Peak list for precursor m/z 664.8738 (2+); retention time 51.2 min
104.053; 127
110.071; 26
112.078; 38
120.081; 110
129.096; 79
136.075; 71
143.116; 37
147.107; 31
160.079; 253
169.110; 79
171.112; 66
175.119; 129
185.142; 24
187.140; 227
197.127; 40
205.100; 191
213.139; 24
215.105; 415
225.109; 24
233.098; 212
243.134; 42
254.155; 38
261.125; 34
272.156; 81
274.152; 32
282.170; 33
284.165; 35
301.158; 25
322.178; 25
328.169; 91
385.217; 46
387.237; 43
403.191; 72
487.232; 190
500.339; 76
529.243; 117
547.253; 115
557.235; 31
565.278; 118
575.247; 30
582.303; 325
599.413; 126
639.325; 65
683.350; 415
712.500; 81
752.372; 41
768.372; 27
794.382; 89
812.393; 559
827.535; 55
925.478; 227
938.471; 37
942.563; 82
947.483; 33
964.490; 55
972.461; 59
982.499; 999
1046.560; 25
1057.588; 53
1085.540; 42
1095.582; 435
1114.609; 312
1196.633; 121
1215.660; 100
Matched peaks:
- y1, 175.119
- y5, 599.413
- y6, 712.500
- y7, 827.535
- y8, 942.563
- y9, 1057.588
- y10, 1114.609
- y11, 1215.660
- b3, 272.156
- b2-H2O, 197.127
Top hit: LTGDDDIVLLVR
Est. probability: 90%
Modifications: none; Theoretical neutral mass: 1327.7347 Da; Intensity explained: 13%; Bond coverage: 8 of 11; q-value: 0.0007

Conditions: Enzyme used for proteolysis: trypsin.